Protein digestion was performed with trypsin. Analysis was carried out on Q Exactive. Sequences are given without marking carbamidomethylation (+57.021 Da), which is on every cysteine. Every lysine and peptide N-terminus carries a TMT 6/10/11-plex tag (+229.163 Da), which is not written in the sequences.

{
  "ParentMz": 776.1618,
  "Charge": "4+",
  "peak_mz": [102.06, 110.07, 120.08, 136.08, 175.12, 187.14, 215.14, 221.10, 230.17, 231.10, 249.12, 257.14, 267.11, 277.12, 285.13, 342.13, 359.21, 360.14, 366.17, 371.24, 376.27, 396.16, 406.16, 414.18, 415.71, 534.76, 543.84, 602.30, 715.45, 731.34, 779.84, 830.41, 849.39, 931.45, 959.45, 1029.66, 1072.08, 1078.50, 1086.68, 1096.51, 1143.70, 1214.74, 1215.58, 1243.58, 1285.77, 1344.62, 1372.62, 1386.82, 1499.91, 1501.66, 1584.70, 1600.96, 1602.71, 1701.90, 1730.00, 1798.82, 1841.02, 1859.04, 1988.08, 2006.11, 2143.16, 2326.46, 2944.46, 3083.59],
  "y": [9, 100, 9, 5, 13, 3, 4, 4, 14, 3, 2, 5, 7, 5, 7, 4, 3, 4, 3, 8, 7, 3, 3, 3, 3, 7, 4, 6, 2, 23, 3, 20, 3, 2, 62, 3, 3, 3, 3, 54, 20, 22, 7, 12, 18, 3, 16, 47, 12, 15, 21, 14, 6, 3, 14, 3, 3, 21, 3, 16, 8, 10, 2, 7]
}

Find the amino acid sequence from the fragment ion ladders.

For the precursor at m/z 776.1618 in charge state 4+, the neutral mass is 3100.618 Da.

y series | from C-terminus | start H2O + H+ (19.018):
y1 175.12: +156.10 = R
y3 371.24: +196.12 = a gap that fits P + V (order open)
y? 1029.66: +658.42 = residues not identified by this step
y? 1086.68: +57.02 = G
y? 1143.70: +57.02 = G
y? 1214.74: +71.04 = A
y? 1285.77: +71.03 = A
y? 1386.82: +101.05 = T
y? 1499.91: +113.09 = L/I
y? 1600.96: +101.05 = T
y? 1730.00: +129.04 = E
y? 1859.04: +129.04 = E
y? 2006.11: +147.07 = F
y? 2143.16: +137.05 = H
From the final y ion to the full peptide (MH+): 958.47 = residues not identified by this step

Series: b; read from: N-terminus; start: a proton (1.007):
b1 359.21: +358.20 = E with the terminal +229.16
b3 602.30: +243.09 = a gap that fits D + Q, or E + N, or G + W (order open)
b4 731.34: +129.04 = E
b5 830.41: +99.07 = V
b6 959.45: +129.04 = E
b7 1096.51: +137.06 = H
b8 1243.58: +147.07 = F
b9 1372.62: +129.04 = E
b10 1501.66: +129.04 = E
b11 1602.71: +101.05 = T

These steps get as far as E(243.09 Da)EVEHFEETLTAAGG(658.42 Da)(196.12 Da)R, leaving the gaps open. L = Leu or Ile.

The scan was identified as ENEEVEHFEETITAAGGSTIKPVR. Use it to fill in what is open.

- NE: calculated 243.086, observed 243.09
- STIK[TMT6plex]: calculated 658.422, observed 658.42
- PV: calculated 196.121, observed 196.12
The whole peptide comes to 3100.608 Da, against 3100.618 measured.

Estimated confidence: 99%
Labelled peaks:
| m/z | ion |
|---|---|
| 102.06 | immonium E |
| 110.07 | immonium H |
| 120.08 | immonium F |
| 175.12 | y1 |
| 187.14 | int. TI-CO |
| 215.14 | int. TI |
| 230.17 | cleaved tag |
| 231.10 | int. ET |
| 249.12 | int. FE-CO |
| 257.14 | int. HF-CO |
| 267.11 | int. EH |
| 277.12 | int. FE |
| 285.13 | int. HF |
| 342.13 | int. EET-H2O |
| 359.21 | b1 |
| 360.14 | int. EET |
| 366.17 | int. VEH |
| 371.24 | y3 |
| 396.16 | int. EHF-H2O |
| 406.16 | int. FEE |
| 414.18 | int. EHF |
| 543.84 | y8(2+) |
| 602.30 | b3 |
| 731.34 | b4 |
| 830.41 | b5 |
| 849.39 | b12-H2O(2+) |
| 931.45 | a6 |
| 959.45 | b6 |
| 1029.66 | y7 |
| 1072.08 | y18(2+) |
| 1078.50 | b7-H2O |
| 1086.68 | y8 |
| 1096.51 | b7 |
| 1143.70 | y9 |
| 1214.74 | y10 |
| 1215.58 | a8 |
| 1243.58 | b8 |
| 1285.77 | y11 |
| 1344.62 | a9 |
| 1372.62 | b9 |
| 1386.82 | y12 |
| 1499.91 | y13 |
| 1501.66 | b10 |
| 1584.70 | b11-H2O |
| 1600.96 | y14 |
| 1602.71 | b11 |
| 1730.00 | y15 |
| 1798.82 | b13-H2O |
| 1841.02 | y16-H2O |
| 1859.04 | y16 |
| 1988.08 | y17-H2O |
| 2006.11 | y17 |
| 2143.16 | y18 |